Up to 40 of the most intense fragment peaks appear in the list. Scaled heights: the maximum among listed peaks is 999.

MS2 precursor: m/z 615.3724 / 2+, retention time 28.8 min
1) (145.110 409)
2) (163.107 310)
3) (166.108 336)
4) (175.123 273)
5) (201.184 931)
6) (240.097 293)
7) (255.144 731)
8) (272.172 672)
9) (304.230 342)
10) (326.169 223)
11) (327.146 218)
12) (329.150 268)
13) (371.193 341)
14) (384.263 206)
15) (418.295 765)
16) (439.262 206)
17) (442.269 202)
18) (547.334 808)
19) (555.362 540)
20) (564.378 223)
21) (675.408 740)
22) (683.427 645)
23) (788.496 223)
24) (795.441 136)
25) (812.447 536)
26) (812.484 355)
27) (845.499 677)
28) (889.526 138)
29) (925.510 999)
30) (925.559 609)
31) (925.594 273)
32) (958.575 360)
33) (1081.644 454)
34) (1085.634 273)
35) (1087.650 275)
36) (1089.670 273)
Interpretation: [+304.2054]-LEQLGIPR
Assignment confidence: firm, 99%
Mods: an iTRAQ 8-plex tag on the N-terminus; Formula: C48[13C]7H96N15[15N]O15; Calculated mass: 1228.7446 Da; Explained intensity: 48%; Bonds covered: 6 of 7; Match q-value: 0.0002; Neutral mass: 1228.730 Da
Peak identities: [(255.144, "y2-NH3+"), (272.172, "y2+"), (371.193, "int EQL"), (418.295, "b1+"), (442.269, "y4+"), (547.334, "b2+"), (555.362, "y5+"), (675.408, "b3+"), (683.427, "y6+"), (788.496, "b4+"), (795.441, "y7-NH3+"), (812.447, "y7+"), (845.499, "b5+"), (958.575, "b6+")]

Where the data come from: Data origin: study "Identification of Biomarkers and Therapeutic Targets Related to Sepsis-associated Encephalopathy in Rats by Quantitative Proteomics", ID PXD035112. The sample comes from Rattus norvegicus. The study looks for brain proteins altered in sepsis-associated encephalopathy in a rat model. Rats got cecal ligation and puncture (CLP) or sham surgery, whole brains were taken 24 h later, and pooled brain lysates from both groups were compared by isobaric-labelled quantitative proteomics. Experimental condition: strain: Sprague-Dawley; material: whole brain tissue; time: 24 h after surgery; mixed groups: cecal ligation and puncture sepsis and sham surgery. Protease for the digest: trypsin. Acquisition instrument: TripleTOF 5600.